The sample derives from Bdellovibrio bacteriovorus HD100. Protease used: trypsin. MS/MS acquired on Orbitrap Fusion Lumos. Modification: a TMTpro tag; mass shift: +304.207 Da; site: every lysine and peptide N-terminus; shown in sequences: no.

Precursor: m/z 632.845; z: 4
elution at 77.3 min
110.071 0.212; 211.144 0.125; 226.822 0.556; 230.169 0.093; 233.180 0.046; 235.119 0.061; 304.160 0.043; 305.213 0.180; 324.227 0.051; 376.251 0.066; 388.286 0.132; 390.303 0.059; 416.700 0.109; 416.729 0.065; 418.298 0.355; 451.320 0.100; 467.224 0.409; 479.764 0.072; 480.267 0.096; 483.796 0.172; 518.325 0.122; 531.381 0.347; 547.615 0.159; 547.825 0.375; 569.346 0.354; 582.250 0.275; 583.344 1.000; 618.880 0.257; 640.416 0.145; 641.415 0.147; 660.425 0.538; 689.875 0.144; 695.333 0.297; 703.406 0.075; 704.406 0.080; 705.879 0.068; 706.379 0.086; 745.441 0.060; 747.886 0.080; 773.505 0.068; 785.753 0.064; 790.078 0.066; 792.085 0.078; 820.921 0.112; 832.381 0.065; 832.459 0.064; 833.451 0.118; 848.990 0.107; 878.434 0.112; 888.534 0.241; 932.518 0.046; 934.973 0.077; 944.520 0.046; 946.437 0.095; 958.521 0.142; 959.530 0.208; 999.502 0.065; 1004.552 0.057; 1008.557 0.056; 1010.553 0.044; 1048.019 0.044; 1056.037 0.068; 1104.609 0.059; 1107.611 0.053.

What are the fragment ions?
304.16 y2; 467.22 y3; 582.25 y4; 695.33 y5; 416.70 y6^2; 946.44 y7; 689.88 y8^2; 820.92 y10^2; 547.62 y10^3; 878.43 y11^2; 934.97 y12^2; 999.50 y13^2; 1056.04 y14^2; 418.30 b1; 531.38 b2; 660.43 b3; 773.51 b4; 888.53 b5; 848.99 b9^2; 390.30 a1; 110.07 H immonium; 305.21 whole tag

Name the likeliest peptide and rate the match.
LLEIDFDKNHLDYER (confident, 99%)

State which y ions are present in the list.
y2, y3, y4, y5, y6, y7, y8, y10, y11, y12, y13 and y14.

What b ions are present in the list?
b1, b2, b3, b4, b5 and b9.

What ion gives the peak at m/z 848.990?
The identity of the m/z 848.990 peak is b9^2: the first 9 residues (LLEIDFDKN), charge 2+.